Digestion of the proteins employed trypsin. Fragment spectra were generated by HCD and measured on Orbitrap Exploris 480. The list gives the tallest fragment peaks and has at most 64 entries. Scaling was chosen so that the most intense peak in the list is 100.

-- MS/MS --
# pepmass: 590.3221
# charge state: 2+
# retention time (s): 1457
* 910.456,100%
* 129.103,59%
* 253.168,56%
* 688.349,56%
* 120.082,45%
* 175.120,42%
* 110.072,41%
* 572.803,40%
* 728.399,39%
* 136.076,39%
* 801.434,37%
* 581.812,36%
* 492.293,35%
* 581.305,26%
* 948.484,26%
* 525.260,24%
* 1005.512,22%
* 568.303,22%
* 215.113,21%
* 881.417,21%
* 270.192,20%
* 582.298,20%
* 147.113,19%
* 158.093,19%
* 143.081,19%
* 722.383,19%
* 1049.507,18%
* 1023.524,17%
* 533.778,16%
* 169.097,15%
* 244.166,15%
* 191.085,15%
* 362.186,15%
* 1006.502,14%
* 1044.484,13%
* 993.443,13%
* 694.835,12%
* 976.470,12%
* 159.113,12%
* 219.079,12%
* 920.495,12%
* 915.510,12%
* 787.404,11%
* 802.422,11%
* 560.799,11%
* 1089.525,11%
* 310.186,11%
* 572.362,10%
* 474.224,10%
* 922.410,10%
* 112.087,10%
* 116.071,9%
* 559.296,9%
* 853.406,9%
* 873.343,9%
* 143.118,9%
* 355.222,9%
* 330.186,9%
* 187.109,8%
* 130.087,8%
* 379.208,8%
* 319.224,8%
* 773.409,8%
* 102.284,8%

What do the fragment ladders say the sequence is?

Neutral precursor mass: 1178.630 Da, from m/z 590.3221 at charge 2+.

y series (read from the C-terminus; start 19.018, water plus a proton):
y1 175.120: +156.102 = R
y3 379.208: +204.088 = maybe F + G; order not shown
y4 492.293: +113.085 = L/I
y6 722.383: +230.090 = maybe E + T, or M + V; order not shown
y8 910.456: +188.073 = maybe G + M, or S + T; order not shown
Interval from the last y ion to the full peptide (MH+): 269.18 = maybe L/I + R; order not shown

Here is the b series, read from the N-terminus and starting from a proton (1.007):
b2 270.192: +269.185 = maybe L/I + R; order not shown
b(n) 559.296: +289.104 = maybe C + W; order not shown
b(n) 688.349: +129.053 = E
b(n) 801.434: +113.085 = L/I
b(n) 948.484: +147.050 = F
b(n) 1005.512: +57.028 = G
MH+ - H2O - last b ion: 156.11 = R

Joining the ladders at b 559.296 and y 722.383: 101.03 = T

Sequence with mass gaps: <gap 269.185><gap 188.073>TELFGR. Any L could be I.

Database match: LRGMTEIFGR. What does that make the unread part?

Gap 269.185 -> LR (269.185)
Gap 188.073 -> GM (188.062)
Whole peptide: calculated 1178.623 Da, measured 1178.630.

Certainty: secure
Marked peaks:
112.09 immonium R-NH3
120.08 immonium F
158.09 y1-NH3
175.12 y1
215.11 y2-NH3
253.17 b2-NH3
270.19 b2
310.19 b3-NH3
362.19 y3-NH3
379.21 y3
492.29 y4
525.26 y9-NH3++
533.78 y9++
559.30 b5
581.31 precursor-H2O++
581.81 precursor-NH3++
688.35 b6
722.38 y6
801.43 b7
910.46 y8
948.48 b8
1005.51 b9
1049.51 y9-NH3